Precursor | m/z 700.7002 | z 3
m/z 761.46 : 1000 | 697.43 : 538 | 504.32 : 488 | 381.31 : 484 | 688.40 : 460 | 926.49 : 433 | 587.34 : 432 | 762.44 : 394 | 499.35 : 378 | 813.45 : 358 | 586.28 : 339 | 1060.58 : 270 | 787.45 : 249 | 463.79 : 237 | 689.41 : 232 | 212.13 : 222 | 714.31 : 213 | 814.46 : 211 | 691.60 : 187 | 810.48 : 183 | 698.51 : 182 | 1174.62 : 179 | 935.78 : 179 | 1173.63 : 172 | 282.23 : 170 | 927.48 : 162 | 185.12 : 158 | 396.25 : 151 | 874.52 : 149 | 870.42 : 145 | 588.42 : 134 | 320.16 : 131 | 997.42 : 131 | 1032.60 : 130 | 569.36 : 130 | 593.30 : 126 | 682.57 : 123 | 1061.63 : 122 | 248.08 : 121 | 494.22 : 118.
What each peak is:
320.16 → b2
381.31 → y3
463.79 → b8²⁺
499.35 → b9²⁺
504.32 → b4
569.36 → b11-H2O²⁺
593.30 → y5
761.46 → y7
762.44 → y7 iso1
813.45 → b7
814.46 → b7 iso1
874.52 → y8
926.49 → b8
927.48 → b8 iso1
997.42 → b9
1032.60 → y10
1174.62 → y12
Proposed peptides:
#1 RYAIC[Trioxidation]SALAASALPALVM[Oxidation]SK | very likely
Modifications: trioxidation on C5 and oxidation on M18 | Chemical formula: C90H154N24O29S2 | Theoretical neutral mass: 2099.0755 Da | Mass error: +1.6 ppm | Intensity explained: 50% | Bond coverage: 10 of 19 | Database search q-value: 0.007 | From protein: Large ribosomal subunit protein uL4 (RPL4, P36578) | Protein positions: 121-140 | Species: Homo sapiens | Neutral mass: 2099.079 Da | Order not fixed by the main ion series: R1-Y2, A3-I4, C5-A7, S11-A12, P14-A15, L16-V17, M18-K20

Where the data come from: The sample comes from Homo sapiens. The sample: strain: HEK293T; material: cells; extract: GFP-Trap immunoprecipitate, on-bead tryptic digest. Enzyme: trypsin. Tandem mass spectra were obtained on Orbitrap Fusion by means of HCD fragmentation. Fragments were measured at unit resolution, so match them within 0.5 m/z.